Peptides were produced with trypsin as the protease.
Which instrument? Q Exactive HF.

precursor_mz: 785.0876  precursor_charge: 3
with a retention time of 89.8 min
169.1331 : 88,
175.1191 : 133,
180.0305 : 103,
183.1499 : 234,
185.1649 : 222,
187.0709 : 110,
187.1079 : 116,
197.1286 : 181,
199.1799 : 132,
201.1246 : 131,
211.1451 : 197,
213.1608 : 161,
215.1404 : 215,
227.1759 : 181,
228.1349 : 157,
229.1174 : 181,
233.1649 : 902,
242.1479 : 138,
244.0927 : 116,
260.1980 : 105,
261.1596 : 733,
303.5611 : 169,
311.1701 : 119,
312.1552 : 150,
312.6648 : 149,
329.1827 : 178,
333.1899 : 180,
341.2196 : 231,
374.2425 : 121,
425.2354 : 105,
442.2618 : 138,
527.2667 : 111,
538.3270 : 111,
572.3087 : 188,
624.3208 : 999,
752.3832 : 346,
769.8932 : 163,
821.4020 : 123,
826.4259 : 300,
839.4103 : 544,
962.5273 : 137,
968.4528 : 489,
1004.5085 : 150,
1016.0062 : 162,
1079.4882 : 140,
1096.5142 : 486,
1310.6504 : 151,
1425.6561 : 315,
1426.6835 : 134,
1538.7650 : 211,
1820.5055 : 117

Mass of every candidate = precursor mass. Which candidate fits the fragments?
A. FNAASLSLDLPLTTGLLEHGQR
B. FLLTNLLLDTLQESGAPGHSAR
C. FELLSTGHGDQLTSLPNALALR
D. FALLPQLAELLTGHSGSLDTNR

Selected: B, FLLTNLLLDTLQESGAPGHSAR. Ion matches (b and y): 1 for A, 16 for B, 1 for C and 1 for D.

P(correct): 0.99
What each peak is:
* 624.3208 = y6
* 233.1649 = a2
* 261.1596 = b2
* 839.4103 = y9
* 968.4528 = y10
* 1096.5142 = y11
* 752.3832 = y8
* 1425.6561 = y14
* 826.4259 = y16 2+
* 341.2196 = int(NLL)
* 215.1404 = int(LT)
* 1538.7650 = y15
* 572.3087 = b5-NH3
* 197.1286 = int(LT-H2O)
* 229.1174 = int(LD)
* 227.1759 = int(LL)
* 333.1899 = y3
* 329.1827 = int(LTN)
* 769.8932 = y15 2+
* 228.1349 = int(NL)
* 1310.6504 = y13
* 312.6648 = y6 2+
* 1079.4882 = y11-NH3
* 242.1479 = int(LQ)
* 175.1191 = y1
* 199.1799 = int(LL-CO)
* 201.1246 = int(LD-CO)
* 821.4020 = y9-H2O
* 374.2425 = b3
* 311.1701 = int(LTN-H2O)
* 527.2667 = y5